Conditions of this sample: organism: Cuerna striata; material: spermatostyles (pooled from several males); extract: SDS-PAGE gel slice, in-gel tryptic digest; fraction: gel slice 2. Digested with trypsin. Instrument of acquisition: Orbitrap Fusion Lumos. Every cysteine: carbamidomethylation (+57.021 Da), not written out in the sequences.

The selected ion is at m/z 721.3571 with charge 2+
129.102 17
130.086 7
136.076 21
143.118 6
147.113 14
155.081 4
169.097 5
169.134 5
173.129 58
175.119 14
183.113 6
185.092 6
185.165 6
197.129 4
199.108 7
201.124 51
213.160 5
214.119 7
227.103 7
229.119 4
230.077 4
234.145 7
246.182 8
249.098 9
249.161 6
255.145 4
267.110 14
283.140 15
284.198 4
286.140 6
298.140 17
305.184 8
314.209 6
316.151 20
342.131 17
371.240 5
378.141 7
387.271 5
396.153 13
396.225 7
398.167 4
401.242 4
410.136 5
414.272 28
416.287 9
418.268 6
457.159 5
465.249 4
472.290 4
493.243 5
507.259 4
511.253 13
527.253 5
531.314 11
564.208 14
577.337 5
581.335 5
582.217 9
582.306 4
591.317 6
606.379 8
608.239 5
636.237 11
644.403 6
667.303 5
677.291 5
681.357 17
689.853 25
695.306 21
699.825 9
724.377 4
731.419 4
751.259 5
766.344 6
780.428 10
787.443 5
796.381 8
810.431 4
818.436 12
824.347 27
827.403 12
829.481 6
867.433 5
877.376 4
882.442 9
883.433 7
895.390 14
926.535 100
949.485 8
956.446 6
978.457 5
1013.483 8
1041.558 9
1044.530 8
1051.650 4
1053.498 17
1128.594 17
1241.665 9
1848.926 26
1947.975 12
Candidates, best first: {"LSDLMSAM(+15.99)YPGLK": 0.99}
Explained intensity: 25%; Bond coverage: 8 of 12; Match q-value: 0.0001; Precursor neutral mass: 1440.700 Da; Order not shown by the fragments: L1-S2, S6-A7, P10-L12
Peak annotations:
129.10,y1-H2O
130.09,y1-NH3
136.08,imm. Y
147.11,y1
173.13,a2
183.11,b2-H2O
201.12,b2
298.14,b3-H2O
316.15,b3
414.27,y4
577.34,y5
724.38,y6
882.44,y8
949.49,y9-CH4SO
1013.48,y9
Looks chimeric with: SIISDPGQIDAVVK, 2+, precursor 721.40. Ions: y2 246.18, b3 314.21, b4 401.24, y4 416.29, y5 531.31, y6 644.40, y8 829.48, y9 926.54, y10 1041.56, y11 1128.59